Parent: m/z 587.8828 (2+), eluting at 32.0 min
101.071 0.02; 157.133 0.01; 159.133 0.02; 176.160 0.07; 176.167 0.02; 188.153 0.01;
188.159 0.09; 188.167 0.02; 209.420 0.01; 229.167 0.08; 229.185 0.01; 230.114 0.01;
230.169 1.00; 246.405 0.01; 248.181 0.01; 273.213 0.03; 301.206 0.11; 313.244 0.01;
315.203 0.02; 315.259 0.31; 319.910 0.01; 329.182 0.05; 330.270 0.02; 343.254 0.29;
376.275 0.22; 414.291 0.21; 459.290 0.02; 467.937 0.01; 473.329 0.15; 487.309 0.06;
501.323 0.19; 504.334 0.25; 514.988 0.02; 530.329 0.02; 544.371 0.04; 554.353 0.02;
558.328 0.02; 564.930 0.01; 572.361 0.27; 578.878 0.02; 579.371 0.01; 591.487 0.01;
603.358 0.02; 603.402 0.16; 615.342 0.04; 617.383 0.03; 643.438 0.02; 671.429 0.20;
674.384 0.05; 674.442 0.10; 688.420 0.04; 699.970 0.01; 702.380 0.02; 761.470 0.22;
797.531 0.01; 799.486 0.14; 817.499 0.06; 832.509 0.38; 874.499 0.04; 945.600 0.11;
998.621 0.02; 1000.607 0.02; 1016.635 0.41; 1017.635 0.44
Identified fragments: 376.275 is y1 +K(+229.16), 504.334 is y2 +Q, 603.402 is y3 +V, 674.442 is y4 +A, 761.470 is y5 +S, 832.509 is y6 +A, 343.254 is b1 +(+229.16)-L, 414.291 is b2 +A, 501.323 is b3 +S, 572.361 is b4 +A, 671.429 is b5 +V, 799.486 is b6 +Q, 487.309 is y2-17, 554.353 is b4-18, 315.259 is a1, 473.329 is a3, 643.438 is a5, 578.878 is p-18^2, 579.371 is p-17^2, 230.114 is internal-ASA, 329.182 is internal-ASAV, 101.071 is immonium Q, 230.169 is cleaved tag
Peptide call: (+229.16)-LASAVQK(+229.16)
Estimated confidence: 50%
Close rivals: (+229.16)-IASAVQK(+229.16) (50%)

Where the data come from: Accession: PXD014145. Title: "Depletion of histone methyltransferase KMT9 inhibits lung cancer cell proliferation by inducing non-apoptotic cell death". Sample source (organism): Homo sapiens. Digestion protease: trypsin. Instrument and fragmentation method: Q Exactive, HCD.